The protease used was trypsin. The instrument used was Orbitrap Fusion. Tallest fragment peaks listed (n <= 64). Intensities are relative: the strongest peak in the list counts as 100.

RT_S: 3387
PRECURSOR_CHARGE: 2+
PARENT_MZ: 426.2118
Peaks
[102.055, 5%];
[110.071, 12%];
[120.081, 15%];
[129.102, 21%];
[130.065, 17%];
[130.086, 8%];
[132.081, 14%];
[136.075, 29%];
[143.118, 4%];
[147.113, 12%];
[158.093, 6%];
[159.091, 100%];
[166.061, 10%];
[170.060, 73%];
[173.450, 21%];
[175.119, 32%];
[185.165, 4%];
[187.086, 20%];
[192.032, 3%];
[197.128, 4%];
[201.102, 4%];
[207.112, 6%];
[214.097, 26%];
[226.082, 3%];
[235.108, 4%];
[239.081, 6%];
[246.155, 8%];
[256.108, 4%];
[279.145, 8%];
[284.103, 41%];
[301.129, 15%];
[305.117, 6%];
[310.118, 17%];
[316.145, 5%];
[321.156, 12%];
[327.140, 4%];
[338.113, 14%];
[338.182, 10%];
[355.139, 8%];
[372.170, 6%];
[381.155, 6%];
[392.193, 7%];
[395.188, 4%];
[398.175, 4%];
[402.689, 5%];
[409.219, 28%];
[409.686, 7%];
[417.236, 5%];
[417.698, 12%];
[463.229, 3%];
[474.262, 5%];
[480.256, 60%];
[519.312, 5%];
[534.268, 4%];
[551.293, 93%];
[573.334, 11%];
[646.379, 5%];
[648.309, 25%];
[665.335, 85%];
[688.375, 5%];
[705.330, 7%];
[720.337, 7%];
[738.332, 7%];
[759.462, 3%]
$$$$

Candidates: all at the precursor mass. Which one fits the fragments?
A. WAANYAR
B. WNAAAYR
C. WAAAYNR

The peptide is WNAAAYR (B). In terms of matched b and y ions, the counts are 4 for A, 8 for B and 2 for C.

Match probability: 0.99
Interpreted peaks: y1 +R (175.119), y2 +Y (338.182), y3 +A (409.219), y4 +A (480.256), y5 +A (551.293), y6 +N (665.335), b2 +WN (301.129), b3 +A (372.170), y1-17 (158.093), y2-17 (321.156), y3-17 (392.193), y4-17 (463.229), y5-17 (534.268), y6-17 (648.309), b2-17 (284.103), b3-17 (355.139), p-17^2 (417.698), int. AY-28 (207.112), int. AY (235.108), immonium Y (136.075), immonium W (159.091)